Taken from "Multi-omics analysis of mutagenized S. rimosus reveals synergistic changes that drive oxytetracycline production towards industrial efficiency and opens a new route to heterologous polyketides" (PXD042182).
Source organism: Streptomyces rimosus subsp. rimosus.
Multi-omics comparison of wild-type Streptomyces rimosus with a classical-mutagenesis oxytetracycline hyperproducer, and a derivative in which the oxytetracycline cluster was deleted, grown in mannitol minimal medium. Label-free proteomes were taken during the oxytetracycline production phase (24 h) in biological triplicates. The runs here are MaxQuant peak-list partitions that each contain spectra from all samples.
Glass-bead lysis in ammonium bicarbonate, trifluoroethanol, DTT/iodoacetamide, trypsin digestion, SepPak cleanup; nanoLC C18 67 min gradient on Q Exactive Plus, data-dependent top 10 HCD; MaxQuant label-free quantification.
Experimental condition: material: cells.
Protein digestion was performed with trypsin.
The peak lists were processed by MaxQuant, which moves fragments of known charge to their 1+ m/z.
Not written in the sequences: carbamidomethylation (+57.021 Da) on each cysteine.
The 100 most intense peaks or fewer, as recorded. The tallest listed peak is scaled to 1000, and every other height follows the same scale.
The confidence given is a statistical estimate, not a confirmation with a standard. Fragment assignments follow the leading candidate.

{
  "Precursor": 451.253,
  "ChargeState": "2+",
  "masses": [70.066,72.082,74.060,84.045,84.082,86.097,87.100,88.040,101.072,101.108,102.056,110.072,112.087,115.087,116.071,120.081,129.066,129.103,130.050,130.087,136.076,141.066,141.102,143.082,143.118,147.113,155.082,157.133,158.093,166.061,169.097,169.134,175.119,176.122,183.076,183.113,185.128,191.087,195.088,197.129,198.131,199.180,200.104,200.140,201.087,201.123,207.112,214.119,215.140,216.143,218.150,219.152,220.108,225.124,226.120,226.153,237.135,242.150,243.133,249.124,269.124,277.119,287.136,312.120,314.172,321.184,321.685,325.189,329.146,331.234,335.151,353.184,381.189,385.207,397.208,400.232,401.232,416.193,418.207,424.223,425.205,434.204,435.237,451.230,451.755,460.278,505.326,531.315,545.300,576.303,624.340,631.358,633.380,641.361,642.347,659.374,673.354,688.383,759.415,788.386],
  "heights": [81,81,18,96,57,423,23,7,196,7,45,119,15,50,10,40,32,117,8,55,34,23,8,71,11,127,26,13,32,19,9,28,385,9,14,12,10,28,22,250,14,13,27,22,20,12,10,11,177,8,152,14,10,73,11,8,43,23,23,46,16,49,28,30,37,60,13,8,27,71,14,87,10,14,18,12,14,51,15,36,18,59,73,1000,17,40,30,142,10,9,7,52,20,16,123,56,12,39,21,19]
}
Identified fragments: 147.113 -> y1 +K; 218.150 -> y2 +A; 331.234 -> y3 +I; 460.278 -> y4 +E; 531.315 -> y5 +A; 659.374 -> y6 +Q; 243.133 -> b2 +EL; 129.103 -> y1-H2O; 130.087 -> y1-NH3; 200.140 -> y2-H2O; 201.123 -> y2-NH3; 641.361 -> y6-H2O; 642.347 -> y6-NH3; 321.184 -> y6-H2O++; 225.124 -> b2-H2O; 353.184 -> b3-H2O; 424.223 -> b4-H2O; 425.205 -> b4-NH3; 102.056 -> a1; 215.140 -> a2; 314.172 -> internal AEI; 329.146 -> internal QAE; 385.207 -> internal AEIA; 84.045 -> Imm-E-H2O; 84.082 -> Imm-K-NH3; 86.097 -> Imm-L/I; 101.072 -> Imm-Q; 101.108 -> Imm-K; 87.100 -> Imm-L/I isotope; 216.143 -> a2 isotope; 219.152 -> y2 isotope; 321.685 -> y6-H2O++ isotope
Peptide candidates:
- ELQAEIAK (prob. 99%)
Monoisotopic mass: 900.4916 Da
Matched intensity: 42%
Bonds covered: 6 of 7
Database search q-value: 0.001
Organism: Streptomyces rimosus
Precursor neutral mass: 900.491 Da